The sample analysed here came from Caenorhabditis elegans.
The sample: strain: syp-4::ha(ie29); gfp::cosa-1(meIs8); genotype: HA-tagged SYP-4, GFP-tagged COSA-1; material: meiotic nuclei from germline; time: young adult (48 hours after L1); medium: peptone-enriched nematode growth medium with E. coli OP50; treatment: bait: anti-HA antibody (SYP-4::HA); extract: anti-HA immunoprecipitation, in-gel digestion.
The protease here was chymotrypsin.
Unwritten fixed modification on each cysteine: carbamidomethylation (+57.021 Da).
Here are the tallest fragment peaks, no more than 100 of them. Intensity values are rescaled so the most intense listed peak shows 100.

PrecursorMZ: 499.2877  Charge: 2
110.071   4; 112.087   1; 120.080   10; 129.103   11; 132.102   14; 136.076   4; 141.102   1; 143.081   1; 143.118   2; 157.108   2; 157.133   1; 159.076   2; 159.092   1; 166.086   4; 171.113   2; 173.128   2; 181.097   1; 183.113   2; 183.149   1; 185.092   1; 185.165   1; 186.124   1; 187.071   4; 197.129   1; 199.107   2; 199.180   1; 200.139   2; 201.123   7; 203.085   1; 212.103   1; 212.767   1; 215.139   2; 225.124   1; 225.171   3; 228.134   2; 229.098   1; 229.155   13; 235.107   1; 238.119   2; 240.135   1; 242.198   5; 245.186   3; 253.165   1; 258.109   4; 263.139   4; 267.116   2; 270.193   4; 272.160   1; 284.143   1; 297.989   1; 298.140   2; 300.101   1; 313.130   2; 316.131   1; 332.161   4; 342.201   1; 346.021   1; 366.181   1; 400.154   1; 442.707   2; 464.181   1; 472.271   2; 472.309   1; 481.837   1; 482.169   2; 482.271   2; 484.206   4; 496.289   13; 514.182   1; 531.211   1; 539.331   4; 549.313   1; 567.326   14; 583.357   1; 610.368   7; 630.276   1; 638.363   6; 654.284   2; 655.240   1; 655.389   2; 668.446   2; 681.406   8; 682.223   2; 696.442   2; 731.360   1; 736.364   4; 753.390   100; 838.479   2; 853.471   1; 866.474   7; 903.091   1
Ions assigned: R-NH3 immonium at 112.087, y1 at 132.102, int(AA) at 143.081, int(AD-CO) at 159.076, int(AD) at 187.071, b4-NH3++ at 240.135, a2 at 242.198, y2 at 245.186, b2-NH3 at 253.165, int(AAD) at 258.109, b2 at 270.193, int(PEA) at 298.140, y3-H2O at 342.201, int(PEAAD) at 484.206, b4 at 496.289, a5 at 539.331, b5-H2O at 549.313, b5 at 567.326, a6 at 610.368, b6 at 638.363, b7-NH3 at 736.364, b7 at 753.390, a8 at 838.479, b8 at 866.474
Proposed peptide: RIPEAADLL (confident)
Mods: none; Elemental formula: C44H76N12O14; Calculated mass: 996.5604 Da; Explained intensity: 56%; Cleavages seen: 6 of 8; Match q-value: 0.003; Taxon: Caenorhabditis elegans; Observed mass: 996.561 Da; Peptide ends: one end was not made by the enzyme